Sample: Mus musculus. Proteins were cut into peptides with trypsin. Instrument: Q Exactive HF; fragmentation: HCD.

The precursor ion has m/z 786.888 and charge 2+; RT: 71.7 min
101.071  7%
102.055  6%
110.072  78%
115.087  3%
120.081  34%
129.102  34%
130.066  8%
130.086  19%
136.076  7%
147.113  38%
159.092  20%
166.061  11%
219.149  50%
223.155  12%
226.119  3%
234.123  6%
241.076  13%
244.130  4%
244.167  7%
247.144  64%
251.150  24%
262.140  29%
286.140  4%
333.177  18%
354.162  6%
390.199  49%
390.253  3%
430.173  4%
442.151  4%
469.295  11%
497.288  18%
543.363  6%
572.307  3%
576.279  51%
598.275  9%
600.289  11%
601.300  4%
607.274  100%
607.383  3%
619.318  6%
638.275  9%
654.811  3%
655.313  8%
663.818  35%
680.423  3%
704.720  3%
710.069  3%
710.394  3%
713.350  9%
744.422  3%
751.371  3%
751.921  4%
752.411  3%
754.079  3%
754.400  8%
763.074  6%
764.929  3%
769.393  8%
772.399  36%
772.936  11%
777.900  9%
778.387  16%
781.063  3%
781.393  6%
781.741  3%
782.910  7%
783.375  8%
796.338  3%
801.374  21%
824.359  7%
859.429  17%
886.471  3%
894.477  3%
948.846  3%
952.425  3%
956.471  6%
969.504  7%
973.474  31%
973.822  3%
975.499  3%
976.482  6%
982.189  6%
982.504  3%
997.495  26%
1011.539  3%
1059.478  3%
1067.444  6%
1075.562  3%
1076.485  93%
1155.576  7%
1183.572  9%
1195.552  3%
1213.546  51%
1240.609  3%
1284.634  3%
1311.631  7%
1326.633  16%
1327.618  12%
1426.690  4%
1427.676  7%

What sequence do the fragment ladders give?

Precursor record: m/z 786.888 | charge 2+ | neutral mass 1571.761 Da.

The y series goes from the C-terminus, and its starting value is water plus a proton (19.018):
y1 147.113: +128.095 = K
y2 262.140: +115.027 = D
y3 333.177: +71.037 = A
y4 390.199: +57.022 = G
y5 576.279: +186.080 = W
y7 772.399: +196.120 = a gap that may be P + V (this step gives no order)
y8 859.429: +87.030 = S
y9 973.474: +114.045 = N
y10 1076.485: +103.011 = C
y11 1213.546: +137.061 = H
y12 1326.633: +113.087 = L/I
Gap between the last y ion and the whole peptide (MH+): 246.14 = a gap that may be F + V (this step gives no order)

The b ladder begins at 1.007 (a proton) and is read from the N-terminus:
b2 247.144: +246.137 = a gap that may be F + V (this step gives no order)
b4 497.288: +250.144 = a gap that may be H + L/I (this step gives no order)
b(n) 801.374: +304.086 = an open gap
b(n) 997.495: +196.121 = a gap that may be P + V (this step gives no order)
b(n) 1183.572: +186.077 = W
b(n) 1311.631: +128.059 = a gap that may be Q, or A + G (this step gives no order)
Subtracting water and the last b ion from MH+: 243.13 = a gap that may be D + K, or R + S (this step gives no order)

Reading, N- to C-terminus: {246.137}LHCNS{196.121}WGADK (unresolved stretches are given as masses). Any L could be I.

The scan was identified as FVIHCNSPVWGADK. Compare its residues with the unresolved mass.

The gap of 246.137 is FV, calculated 246.137.
The gap of 196.121 is PV, calculated 196.121.
The whole peptide comes to 1571.755 Da, against 1571.761 measured.

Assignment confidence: very high, 99%
Ions assigned:
147.11 y1+
262.14 y2+
333.18 y3+
390.20 y4+
576.28 y5+
772.40 y7+
859.43 y8+
973.47 y9+
1076.49 y10+
1213.55 y11+
607.27 y11++
1326.63 y12+
663.82 y12++
713.35 y13++
247.14 b2+
497.29 b4+
801.37 b7+
997.50 b9+
1183.57 b10+
1311.63 b12+
129.10 y1-H2O+
130.09 y1-NH3+
244.13 y2-H2O+
598.28 y11-H2O++
654.81 y12-H2O++
219.15 a2+
469.30 a4+
969.50 a9+
1155.58 a10+
223.16 int(IH-CO)
241.08 int(HC)
251.15 int(IH)
354.16 int(IHC)
430.17 int(WGAD)
442.15 int(HCNS)
110.07 immonium H
120.08 immonium F
159.09 immonium W